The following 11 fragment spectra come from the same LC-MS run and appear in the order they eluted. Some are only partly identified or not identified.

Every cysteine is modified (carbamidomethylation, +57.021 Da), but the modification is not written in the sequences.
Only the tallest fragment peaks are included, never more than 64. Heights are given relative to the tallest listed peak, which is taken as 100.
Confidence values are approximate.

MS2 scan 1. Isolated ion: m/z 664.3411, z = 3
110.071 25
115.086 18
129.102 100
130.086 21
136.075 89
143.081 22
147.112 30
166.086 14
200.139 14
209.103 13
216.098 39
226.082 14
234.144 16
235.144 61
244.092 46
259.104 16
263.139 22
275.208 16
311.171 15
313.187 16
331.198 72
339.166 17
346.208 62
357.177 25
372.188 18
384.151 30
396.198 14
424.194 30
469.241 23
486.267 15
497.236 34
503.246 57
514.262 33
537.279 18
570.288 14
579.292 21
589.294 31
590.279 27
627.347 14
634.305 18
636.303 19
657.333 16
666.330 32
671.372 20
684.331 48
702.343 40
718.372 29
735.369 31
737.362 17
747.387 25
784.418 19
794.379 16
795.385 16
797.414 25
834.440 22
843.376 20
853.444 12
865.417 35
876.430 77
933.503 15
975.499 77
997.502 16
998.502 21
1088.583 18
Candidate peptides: {"SQAHIEAGAKYVVM(+15.99)SAPSK with an M+1 precursor": "99%"}
Mods: oxidation on M14
Annotation: 129.102 y1-H2O, 136.075 imm. Y, 975.499 b10-H2O, 331.198 y3, 216.098 b2, 865.417 b9, 735.369 y7, 147.112 y1, 424.194 b4, 718.372 y14-H2O 2+, 110.071 imm. H, 834.440 y8, 998.502 y9 isotope, 130.086 y1-NH3, 671.372 y7-CH4SO, 636.303 y6, 537.279 b5, 737.362 b7, 795.385 b8 isotope, 794.379 b8, 997.502 y9, 313.187 y3-H2O, 234.144 y2, 933.503 y9-CH4SO, 396.198 a4

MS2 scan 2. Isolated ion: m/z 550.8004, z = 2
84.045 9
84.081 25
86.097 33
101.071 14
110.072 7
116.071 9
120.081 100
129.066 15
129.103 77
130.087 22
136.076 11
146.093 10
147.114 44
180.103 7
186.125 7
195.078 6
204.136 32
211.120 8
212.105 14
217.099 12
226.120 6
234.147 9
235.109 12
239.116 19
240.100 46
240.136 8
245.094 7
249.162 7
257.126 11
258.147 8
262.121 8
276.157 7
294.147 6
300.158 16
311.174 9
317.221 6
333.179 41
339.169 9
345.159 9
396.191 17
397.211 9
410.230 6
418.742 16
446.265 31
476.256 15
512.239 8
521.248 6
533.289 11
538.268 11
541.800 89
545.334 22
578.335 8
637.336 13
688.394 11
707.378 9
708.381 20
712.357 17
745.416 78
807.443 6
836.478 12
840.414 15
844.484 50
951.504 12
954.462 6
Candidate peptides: {"QQVGE(+14.02)VLGEK": "90%"}
Mods: methylation on E5
Annotation: 541.800 prec-H2O 2+, 745.416 y7, 129.103 y1-H2O, 844.484 y8, 240.100 b2-NH3, 147.114 y1, 333.179 y3, 86.097 imm. L/I, 446.265 y4, 84.081 imm. K-NH3, 130.087 y1-NH3, 545.334 y5, 239.116 b2-H2O, 396.191 b4-NH3, 300.158 int(VGE(+14.02)), 101.071 a1, 637.336 b6-H2O, 257.126 b2, 688.394 y6, 538.268 b5-H2O, 339.169 b3-NH3, 84.045 imm. E-H2O, 258.147 y2-H2O, 276.157 y2, 807.443 b8-H2O

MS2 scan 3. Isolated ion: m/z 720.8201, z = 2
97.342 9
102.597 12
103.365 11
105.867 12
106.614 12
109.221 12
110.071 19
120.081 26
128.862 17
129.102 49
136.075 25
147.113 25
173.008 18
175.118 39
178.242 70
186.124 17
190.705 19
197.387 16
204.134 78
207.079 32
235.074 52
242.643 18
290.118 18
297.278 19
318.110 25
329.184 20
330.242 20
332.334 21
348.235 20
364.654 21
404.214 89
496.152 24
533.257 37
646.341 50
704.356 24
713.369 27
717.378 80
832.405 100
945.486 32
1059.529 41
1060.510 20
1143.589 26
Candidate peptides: {"M(+15.99)SMNLDSLEGE(+14.02)GK": "85%"}
Mods: oxidation on M1 and methylation on E11
From protein: Beta sliding clamp (dnaN, A0A2D3N9J5)
Taxon: Prevotella intermedia
Annotation: 404.214 y4, 204.134 y2, 235.074 b2, 646.341 y6, 129.102 y1-H2O, 533.257 y5, 207.079 a2, 147.113 y1, 329.184 y3-H2O, 186.124 y2-H2O

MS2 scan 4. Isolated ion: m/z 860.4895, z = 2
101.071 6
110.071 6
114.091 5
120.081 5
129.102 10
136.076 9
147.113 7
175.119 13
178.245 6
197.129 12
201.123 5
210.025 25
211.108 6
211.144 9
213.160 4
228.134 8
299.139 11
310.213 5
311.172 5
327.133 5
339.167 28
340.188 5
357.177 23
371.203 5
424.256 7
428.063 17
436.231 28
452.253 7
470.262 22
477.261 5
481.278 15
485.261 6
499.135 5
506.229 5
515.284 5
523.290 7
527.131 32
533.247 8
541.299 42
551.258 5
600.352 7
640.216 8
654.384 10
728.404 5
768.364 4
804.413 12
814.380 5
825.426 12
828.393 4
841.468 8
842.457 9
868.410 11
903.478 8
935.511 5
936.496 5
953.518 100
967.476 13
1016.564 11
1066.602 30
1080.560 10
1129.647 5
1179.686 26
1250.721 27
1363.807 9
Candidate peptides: {"(+42.01)-VSQLALLPQGRPEAAK": "85%"}
Mods: acetylation on the N-terminus
Annotation: 953.518 y9, 541.299 b5, 1066.602 y10, 339.167 b3-H2O, 1250.721 y12, 1179.686 y11, 357.177 b3, 470.262 b4, 129.102 y1-H2O, 654.384 b6, 1363.807 y13, 211.144 int(LP), 147.113 y1, 523.290 b5-H2O, 452.253 b4-H2O, 211.108 b2-H2O, 101.071 imm. Q, 201.123 a2, 477.261 y9 2+, 515.284 y5, 935.511 y9-H2O, 728.404 y7, 114.091 a1, 936.496 y9-NH3

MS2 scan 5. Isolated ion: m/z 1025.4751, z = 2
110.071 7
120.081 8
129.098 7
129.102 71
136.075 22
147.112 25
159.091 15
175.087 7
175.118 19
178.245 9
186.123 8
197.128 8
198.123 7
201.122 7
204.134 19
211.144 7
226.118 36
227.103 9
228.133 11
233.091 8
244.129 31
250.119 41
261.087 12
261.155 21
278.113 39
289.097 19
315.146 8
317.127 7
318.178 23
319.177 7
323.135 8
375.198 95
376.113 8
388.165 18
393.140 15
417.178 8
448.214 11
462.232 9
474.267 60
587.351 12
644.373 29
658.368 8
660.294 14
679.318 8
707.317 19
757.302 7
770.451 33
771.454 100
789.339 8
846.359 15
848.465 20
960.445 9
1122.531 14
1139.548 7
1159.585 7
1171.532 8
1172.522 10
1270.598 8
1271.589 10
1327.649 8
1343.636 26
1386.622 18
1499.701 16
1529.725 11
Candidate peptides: {"NYDKWGFQM(+31.99)GFGIVGGGGK": "90%"}
Mods: dioxidation on M9
Annotation: 375.198 y5, 129.102 y1-H2O, 474.267 y6, 250.119 a2, 278.113 b2, 244.129 y3-NH3, 644.373 y8, 1343.636 y14, 147.112 y1, 318.178 y4, 136.075 imm. Y, 261.155 y3, 848.465 y10, 204.134 y2, 707.317 b5, 393.140 b3, 159.091 imm. W, 1122.531 y12-NH3, 261.087 b2-NH3, 587.351 y7, 1529.725 y15, 120.081 imm. F, 186.123 y2-H2O, 376.113 b3-NH3, 679.318 a5, 1139.548 y12

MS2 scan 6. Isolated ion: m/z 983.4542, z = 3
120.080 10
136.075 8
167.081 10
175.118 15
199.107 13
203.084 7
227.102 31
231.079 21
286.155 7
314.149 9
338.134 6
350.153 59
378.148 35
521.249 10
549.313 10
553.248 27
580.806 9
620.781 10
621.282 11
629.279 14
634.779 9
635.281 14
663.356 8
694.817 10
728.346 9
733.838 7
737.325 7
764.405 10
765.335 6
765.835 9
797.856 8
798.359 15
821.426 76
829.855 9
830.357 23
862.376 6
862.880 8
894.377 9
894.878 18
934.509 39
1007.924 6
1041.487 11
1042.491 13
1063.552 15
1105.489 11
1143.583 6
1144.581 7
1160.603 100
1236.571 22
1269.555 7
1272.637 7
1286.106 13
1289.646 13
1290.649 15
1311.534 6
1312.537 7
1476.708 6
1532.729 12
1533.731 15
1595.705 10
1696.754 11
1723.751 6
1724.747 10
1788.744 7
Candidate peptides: {"(+43.01)-MGFVGYRHDYFGGEEPEIGTNGFGLR": "65%"}
Annotation: 1160.603 y11, 821.426 y8, 934.509 y9, 227.102 int(EP), 830.357 b14 2+, 894.878 b15 2+, 1290.649 y12 isotope, 1533.731 y15 isotope, 1063.552 y10, 175.118 y1, 635.281 b10 2+, 199.107 int(EP-CO), 1289.646 y12, 1532.729 y15, 549.313 y5, 764.405 y7, 120.080 imm. F, 580.806 y11 2+, 765.835 b13 2+, 663.356 y6, 136.075 imm. Y, 737.325 b12 2+, 1788.744 b15, 1269.555 b10, 1144.581 y11-NH3 isotope, 1143.583 y11-NH3, 1007.924 b17 2+

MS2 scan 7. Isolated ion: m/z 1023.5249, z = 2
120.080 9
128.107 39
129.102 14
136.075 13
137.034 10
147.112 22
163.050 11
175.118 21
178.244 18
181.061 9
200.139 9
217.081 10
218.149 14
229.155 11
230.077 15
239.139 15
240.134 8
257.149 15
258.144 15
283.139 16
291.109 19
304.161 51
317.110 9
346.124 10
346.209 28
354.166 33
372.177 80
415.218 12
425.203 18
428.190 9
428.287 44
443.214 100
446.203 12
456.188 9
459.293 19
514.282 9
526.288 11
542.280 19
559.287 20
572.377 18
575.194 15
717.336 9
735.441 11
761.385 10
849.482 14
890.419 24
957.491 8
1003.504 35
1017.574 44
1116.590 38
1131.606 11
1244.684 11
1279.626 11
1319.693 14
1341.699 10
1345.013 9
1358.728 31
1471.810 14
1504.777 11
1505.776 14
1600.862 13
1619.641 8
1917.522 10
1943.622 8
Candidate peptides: {"(+42.01)-ITDAVGQSTNPANYLIAQK": "85%"}
Mods: acetylation on the N-terminus
Annotation: 443.214 b4, 372.177 b3, 1017.574 y9, 128.107 a1, 354.166 b3-H2O, 346.209 y3, 147.112 y1, 559.287 int(PANYL), 542.280 b5, 459.293 y4, 572.377 y5, 425.203 b4-H2O, 283.139 int(NPA), 239.139 b2-H2O, 257.149 b2, 258.144 y2-NH3, 849.482 y7, 1505.776 y14 isotope, 1319.693 y12, 129.102 y1-H2O, 136.075 imm. Y, 415.218 a4, 446.203 int(PANY), 229.155 a2, 1131.606 y10, 1504.777 y14, 735.441 y6, 217.081 int(TD)

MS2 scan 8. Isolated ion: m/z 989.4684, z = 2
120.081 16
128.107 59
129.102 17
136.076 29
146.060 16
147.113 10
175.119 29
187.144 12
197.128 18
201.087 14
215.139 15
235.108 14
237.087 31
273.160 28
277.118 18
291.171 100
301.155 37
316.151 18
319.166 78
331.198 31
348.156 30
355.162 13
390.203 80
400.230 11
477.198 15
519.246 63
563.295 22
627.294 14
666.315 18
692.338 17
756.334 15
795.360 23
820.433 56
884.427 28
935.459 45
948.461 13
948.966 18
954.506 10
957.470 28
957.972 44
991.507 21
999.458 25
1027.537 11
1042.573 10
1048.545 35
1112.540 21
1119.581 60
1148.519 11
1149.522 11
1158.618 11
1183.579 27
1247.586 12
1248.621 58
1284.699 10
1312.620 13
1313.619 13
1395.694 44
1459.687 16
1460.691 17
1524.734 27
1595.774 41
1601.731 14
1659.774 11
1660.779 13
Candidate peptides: {"(+42.01)-IYAEFEALDKEYAAM(+15.99)R": "90%"}
Mods: acetylation on the N-terminus and oxidation on M15
Annotation: 291.171 a2, 390.203 b3, 319.166 b2, 519.246 b4, 1119.581 y10-CH4SO, 128.107 a1, 1248.621 y11-CH4SO, 820.433 y7-CH4SO, 935.459 y8-CH4SO, 1395.694 y12-CH4SO, 957.972 prec-CH4SO 2+ isotope, 1595.774 y14-CH4SO, 301.155 b2-H2O, 1048.545 y9-CH4SO, 348.156 int(AEF), 175.119 y1, 136.076 imm. Y, 957.470 prec-CH4SO 2+, 884.427 y7, 1183.579 y10, 1524.734 y13-CH4SO, 999.458 y8, 795.360 b6, 563.295 y5-CH4SO, 1112.540 y9, 277.118 int(EF), 666.315 b5, 1460.691 y12 isotope, 692.338 y6-CH4SO, 120.081 imm. F, 1459.687 y12, 756.334 y6, 477.198 int(AEFE), 201.087 int(AE), 627.294 y5, 235.108 int(YA), 1313.619 y11 isotope, 1660.779 y14 isotope, 1312.620 y11, 1659.774 y14, 400.230 y4-CH4SO

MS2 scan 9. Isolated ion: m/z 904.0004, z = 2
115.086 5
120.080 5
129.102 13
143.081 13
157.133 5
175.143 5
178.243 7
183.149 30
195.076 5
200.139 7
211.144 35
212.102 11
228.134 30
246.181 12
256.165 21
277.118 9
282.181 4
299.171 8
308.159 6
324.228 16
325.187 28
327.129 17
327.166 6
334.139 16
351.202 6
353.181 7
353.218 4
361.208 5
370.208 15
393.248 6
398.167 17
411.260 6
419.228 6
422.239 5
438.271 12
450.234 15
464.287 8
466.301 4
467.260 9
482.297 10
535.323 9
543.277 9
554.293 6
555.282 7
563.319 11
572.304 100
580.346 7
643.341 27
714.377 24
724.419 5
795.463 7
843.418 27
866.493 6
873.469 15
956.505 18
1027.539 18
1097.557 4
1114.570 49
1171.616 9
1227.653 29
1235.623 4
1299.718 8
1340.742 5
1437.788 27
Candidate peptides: unidentified

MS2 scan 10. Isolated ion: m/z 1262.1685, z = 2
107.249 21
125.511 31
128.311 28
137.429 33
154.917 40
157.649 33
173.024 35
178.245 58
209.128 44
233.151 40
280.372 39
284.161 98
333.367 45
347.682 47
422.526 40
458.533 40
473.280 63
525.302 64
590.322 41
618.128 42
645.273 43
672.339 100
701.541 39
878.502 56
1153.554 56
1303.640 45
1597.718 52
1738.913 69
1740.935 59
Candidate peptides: {"(+42.01)-ALGIQM(+15.99)IPYVLICDGKGNIVYK": "40%"}
Annotation: 672.339 b6, 284.161 b3, 1738.913 y15, 525.302 b5, 1153.554 y10, 878.502 y8, 209.128 b2-H2O

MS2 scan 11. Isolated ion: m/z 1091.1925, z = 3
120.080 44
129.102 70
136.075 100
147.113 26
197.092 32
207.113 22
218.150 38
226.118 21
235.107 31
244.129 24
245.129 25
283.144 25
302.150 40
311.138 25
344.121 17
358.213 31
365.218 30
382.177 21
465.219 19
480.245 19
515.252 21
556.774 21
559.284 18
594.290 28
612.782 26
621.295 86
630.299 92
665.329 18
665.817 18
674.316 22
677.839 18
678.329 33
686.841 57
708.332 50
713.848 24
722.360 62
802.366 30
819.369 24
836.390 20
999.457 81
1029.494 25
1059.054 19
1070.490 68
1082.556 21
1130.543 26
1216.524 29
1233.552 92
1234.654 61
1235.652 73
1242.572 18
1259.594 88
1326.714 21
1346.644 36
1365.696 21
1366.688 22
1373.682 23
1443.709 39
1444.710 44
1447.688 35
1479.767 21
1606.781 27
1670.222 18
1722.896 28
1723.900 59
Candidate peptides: {"(+26.02)-FKEQDQNLTEIAYFATIYAYQNNDFAK": "65%"}
Annotation: 136.075 imm. Y, 630.299 b10 2+, 1233.552 y10, 1259.594 b10, 621.295 b10-H2O 2+, 999.457 y8, 129.102 y1-H2O, 1070.490 y9, 722.360 b12 2+, 686.841 b11 2+, 708.332 y6, 120.080 imm. F, 1444.710 b12 isotope, 1443.709 b12, 218.150 y2, 1346.644 y11, 1447.688 y12, 678.329 b11-NH3 2+, 235.107 int(AY), 365.218 y3, 802.366 b6, 1216.524 y10-NH3, 594.290 y5, 1606.781 b13, 1130.543 b9, 147.113 y1, 283.144 int(YF-CO), 1029.494 b8, 311.138 int(YF), 819.369 y7-NH3, 713.848 b12-NH3 2+, 207.113 b3-H2O 2+, 674.316 b5, 382.177 int(AYF), 515.252 b8 2+, 556.774 b9-H2O 2+, 836.390 y7, 480.245 y4, 1242.572 b10-NH3, 559.284 b4, 677.839 b11-H2O 2+, 344.121 int(NND)

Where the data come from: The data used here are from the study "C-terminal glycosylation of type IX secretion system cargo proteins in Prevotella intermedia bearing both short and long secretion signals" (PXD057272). Organism of origin: Prevotella intermedia ATCC 25611 = DSM 20706. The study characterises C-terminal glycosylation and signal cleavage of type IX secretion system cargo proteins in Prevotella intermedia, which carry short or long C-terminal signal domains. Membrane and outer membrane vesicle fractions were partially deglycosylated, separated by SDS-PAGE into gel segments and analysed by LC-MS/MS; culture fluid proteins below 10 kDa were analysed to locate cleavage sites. The enzyme used for digestion was trypsin. Measurements were performed with Orbitrap Fusion Lumos as the instrument.